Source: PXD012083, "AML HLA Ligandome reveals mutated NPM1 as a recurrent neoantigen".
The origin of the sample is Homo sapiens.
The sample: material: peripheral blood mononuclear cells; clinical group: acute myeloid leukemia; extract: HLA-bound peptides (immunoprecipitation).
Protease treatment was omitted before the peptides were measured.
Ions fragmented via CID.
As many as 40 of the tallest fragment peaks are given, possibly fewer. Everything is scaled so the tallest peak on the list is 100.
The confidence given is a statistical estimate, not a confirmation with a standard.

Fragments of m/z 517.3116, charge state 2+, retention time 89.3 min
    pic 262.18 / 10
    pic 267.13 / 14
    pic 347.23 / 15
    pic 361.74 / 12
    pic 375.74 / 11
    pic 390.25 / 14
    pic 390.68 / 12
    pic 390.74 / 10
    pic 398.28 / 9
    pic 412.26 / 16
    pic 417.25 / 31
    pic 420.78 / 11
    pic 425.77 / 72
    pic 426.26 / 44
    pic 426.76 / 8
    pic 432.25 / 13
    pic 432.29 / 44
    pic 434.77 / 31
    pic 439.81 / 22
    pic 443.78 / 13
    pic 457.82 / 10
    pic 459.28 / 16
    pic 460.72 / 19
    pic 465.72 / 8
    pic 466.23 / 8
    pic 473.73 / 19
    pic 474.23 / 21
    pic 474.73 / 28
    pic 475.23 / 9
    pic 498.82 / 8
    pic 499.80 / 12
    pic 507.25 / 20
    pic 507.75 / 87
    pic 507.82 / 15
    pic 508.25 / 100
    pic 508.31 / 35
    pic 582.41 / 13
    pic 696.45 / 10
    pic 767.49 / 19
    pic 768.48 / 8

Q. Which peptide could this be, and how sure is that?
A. RLKALNATF (very high, 99%)

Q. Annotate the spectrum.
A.
425.77 → b8-H2O++
426.26 → b8-NH3++
508.31 → precursor-H2O++
434.77 → b8++
767.49 → b7
267.13 → y2
582.41 → b5
375.74 → b7-NH3++
696.45 → b6
398.28 → b3

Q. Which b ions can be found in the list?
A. b3, b5, b6, b7 and b8.

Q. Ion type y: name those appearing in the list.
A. y2.